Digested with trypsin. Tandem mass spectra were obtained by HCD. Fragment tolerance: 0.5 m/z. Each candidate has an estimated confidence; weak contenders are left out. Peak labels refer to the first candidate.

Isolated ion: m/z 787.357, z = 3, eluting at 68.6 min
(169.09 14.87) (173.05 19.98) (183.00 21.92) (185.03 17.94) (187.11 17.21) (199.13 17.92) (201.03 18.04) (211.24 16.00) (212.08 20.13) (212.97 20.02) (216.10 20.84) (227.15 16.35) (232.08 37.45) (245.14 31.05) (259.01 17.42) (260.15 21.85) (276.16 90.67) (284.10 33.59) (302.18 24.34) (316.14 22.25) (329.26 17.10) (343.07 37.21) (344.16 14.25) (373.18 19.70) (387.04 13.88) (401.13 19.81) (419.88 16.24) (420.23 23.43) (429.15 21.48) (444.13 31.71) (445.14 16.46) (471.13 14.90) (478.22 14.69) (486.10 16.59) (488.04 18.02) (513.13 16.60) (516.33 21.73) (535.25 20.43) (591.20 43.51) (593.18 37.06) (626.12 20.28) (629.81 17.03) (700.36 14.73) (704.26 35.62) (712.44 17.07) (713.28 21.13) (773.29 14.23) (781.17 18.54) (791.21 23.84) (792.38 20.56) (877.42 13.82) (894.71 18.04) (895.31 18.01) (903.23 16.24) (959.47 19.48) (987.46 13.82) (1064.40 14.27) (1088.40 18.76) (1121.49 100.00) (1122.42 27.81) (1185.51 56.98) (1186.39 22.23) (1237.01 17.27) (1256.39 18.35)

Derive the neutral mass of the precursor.
Neutral mass = 3 × (m/z − 1.00728) = 2359.049 Da.

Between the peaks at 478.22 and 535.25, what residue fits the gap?
Difference 57.03, in line with glycine (G) (residue mass 57.02).

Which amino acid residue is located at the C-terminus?
Arginine, symbol R.

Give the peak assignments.
276.16 y2 +TR
478.22 y4 +SD
535.25 y5 +G
1088.40 y9
1185.51 y10 +P
593.18 y10++
1256.39 y11 +A
444.13 b4
591.20 b5 +F
704.26 b6 +L
791.21 b7 +S
773.29 b7-H2O
987.46 b9-H2O
373.18 b3 or y3-H2O
1186.39 y10 13C

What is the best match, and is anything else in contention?
- C[+57.0215]DPAFLSITVAPENYM[+15.9949]GSDTR (prob. 99%)